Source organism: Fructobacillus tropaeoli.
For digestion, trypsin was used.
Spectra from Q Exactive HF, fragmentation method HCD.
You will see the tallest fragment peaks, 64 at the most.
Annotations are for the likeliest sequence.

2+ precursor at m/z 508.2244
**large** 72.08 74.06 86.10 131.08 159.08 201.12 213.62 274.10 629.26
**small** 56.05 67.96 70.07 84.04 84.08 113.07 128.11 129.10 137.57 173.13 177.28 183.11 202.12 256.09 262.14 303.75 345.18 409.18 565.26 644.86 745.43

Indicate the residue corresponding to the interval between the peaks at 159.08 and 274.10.
The peaks are 115.02 apart, matching aspartate (D) with residue mass 115.03.

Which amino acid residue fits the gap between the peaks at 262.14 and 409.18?
The residue matching the gap of 147.04 is methionine (M) with oxidation, residue mass 147.04.

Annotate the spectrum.
262.14 is y2 +DK, 409.18 is y3 +M[+15.9949], 629.26 is y5 +GY, 159.08 is b2 +TG, 274.10 is b3 +D, 129.10 is y1-H2O, 345.18 is y3-CH4SO, 565.26 is y5-CH4SO, 256.09 is b3-H2O, 74.06 is a1, 131.08 is a2, 84.08 is imm. K-NH3, 86.10 is imm. L/I

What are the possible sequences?
TGDLGYM[+15.9949]DK, near certain, 99%

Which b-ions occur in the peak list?
b2 and b3.

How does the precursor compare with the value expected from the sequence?
The expected m/z is 508.2237, making the error +1.4 ppm.